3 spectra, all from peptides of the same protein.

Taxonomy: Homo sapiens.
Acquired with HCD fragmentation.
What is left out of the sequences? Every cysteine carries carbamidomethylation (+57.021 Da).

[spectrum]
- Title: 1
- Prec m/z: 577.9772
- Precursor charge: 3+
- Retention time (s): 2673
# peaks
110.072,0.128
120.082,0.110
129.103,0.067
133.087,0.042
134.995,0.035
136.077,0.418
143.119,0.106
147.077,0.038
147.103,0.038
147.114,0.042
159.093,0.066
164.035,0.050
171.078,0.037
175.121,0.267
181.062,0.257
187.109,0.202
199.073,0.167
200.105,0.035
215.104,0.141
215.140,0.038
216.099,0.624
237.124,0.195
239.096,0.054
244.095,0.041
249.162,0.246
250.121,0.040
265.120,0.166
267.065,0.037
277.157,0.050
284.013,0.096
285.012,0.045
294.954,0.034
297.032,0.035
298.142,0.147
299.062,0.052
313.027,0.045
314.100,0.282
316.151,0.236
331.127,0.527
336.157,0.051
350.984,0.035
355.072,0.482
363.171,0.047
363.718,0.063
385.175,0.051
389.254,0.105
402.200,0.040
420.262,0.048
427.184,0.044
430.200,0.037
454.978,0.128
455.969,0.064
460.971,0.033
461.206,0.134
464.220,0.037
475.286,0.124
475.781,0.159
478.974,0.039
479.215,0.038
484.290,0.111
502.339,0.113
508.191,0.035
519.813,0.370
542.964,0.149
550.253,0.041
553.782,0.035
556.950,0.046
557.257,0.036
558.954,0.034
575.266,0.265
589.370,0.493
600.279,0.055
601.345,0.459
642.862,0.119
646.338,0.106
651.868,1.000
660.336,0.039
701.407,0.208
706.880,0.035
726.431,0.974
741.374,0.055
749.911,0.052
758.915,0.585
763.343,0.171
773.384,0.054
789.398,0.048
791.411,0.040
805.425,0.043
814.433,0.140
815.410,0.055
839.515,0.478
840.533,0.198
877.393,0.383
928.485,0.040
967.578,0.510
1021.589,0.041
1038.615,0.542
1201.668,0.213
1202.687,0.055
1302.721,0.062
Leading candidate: SQDVTYAQLHSLTLR
Probability: 99%
Next best: n/a
Annotation:
ion	m/z
y_1	175.121
y_3	389.254
y_4	502.339
y_5	589.370
y_6	726.431
y_6 2+	363.718
y_7	839.515
y_7 2+	420.262
y_8	967.578
y_8 2+	484.290
y_9	1038.615
y_9 2+	519.813
y_10	1201.668
y_10 2+	601.345
y_11	1302.721
y_11 2+	651.868
y_12 2+	701.407
y_13 2+	758.915
b_2	216.099
b_3	331.127
b_4	430.200
y_8-H2O 2+	475.286
y_8-NH3 2+	475.781
y_9-NH3	1021.589
y_11-H2O 2+	642.862
y_13-H2O 2+	749.911
y_14-NH3 2+	814.433
b_2-NH3	199.073
b_3-NH3	314.100
a_4	402.200
internal-DV-CO	187.109
internal-AQ	200.105
internal-DV	215.104
internal-LT	215.140
internal-TY-CO	237.124
internal-QD	244.095
internal-TY	265.120
internal-DVT-H2O	298.142
internal-DVT	316.151
internal-TYA	336.157
internal-YAQ	363.171
internal-TYAQ	464.220
internal-DVTY	479.215
imm. H	110.072
imm. Y	136.077

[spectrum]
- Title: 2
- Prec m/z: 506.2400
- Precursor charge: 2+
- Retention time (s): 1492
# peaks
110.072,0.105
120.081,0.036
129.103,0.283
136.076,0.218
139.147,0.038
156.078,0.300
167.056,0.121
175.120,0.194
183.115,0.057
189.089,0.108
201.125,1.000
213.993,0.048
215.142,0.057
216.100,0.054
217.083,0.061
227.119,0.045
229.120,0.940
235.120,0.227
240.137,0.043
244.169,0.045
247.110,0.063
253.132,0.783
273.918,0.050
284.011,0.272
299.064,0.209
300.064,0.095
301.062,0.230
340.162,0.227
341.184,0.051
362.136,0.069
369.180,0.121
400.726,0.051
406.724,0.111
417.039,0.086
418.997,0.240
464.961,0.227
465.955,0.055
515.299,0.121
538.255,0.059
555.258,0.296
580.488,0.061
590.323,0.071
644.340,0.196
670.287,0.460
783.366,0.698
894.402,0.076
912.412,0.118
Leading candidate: VELDSQSPH
Probability: 90%
Next best: n/a
Annotation:
ion	m/z
y_1	156.078
y_2	253.132
y_3	340.162
y_5	555.258
y_6	670.287
y_7	783.366
y_8	912.412
b_2	229.120
y_2-H2O	235.120
y_8-H2O	894.402
a_2	201.125
internal-SQ	216.100
imm. H	110.072

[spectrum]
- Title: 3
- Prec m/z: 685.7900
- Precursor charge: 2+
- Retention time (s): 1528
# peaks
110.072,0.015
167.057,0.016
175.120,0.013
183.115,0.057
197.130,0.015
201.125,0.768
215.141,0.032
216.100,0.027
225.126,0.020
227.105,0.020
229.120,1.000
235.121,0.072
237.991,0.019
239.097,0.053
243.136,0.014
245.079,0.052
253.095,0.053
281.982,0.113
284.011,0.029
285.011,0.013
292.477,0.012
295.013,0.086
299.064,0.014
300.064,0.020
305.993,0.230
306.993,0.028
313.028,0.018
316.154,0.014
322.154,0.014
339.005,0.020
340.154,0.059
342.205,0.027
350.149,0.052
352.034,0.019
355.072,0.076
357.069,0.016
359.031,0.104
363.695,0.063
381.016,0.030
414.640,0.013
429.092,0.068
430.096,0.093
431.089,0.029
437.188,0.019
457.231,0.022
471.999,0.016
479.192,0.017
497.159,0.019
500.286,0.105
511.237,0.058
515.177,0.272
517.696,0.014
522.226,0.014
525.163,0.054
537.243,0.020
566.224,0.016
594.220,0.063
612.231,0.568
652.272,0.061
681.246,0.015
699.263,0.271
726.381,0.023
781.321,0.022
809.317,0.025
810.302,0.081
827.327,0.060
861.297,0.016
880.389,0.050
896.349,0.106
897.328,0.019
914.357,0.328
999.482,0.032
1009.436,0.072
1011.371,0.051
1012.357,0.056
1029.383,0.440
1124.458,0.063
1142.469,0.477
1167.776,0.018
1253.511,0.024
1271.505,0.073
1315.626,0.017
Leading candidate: VELDSQSPHDED
Probability: 90%
Next best: n/a
Annotation:
ion	m/z
y_4	515.177
y_5	612.231
y_6	699.263
y_7	827.327
y_8	914.357
y_9	1029.383
y_10	1142.469
y_11	1271.505
b_2	229.120
b_3	342.205
b_4	457.231
y_2-H2O	245.079
y_5-H2O	594.220
y_6-H2O	681.246
y_7-H2O	809.317
y_7-NH3	810.302
y_8-H2O	896.349
y_8-NH3	897.328
y_9-H2O	1011.371
y_9-NH3	1012.357
y_10-H2O	1124.458
y_11-H2O	1253.511
a_2	201.125
internal-EL-CO	215.141
internal-SQ	216.100
internal-EL-H2O	225.126
internal-PH	235.121
internal-EL	243.136
internal-HD	253.095
internal-LDS	316.154
internal-SPH	322.154
internal-PHD	350.149
internal-PHDE	479.192
imm. H	110.072

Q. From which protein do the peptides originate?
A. Leukocyte immunoglobulin-like receptor subfamily B member 3 (LILRB3, O75022).

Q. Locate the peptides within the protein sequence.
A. VELDSQSPH (526-534), VELDSQSPHDED (526-537), SQDVTYAQLHSLTLR (590-604).

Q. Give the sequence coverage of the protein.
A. 4% of the protein: 27 of 631 residues.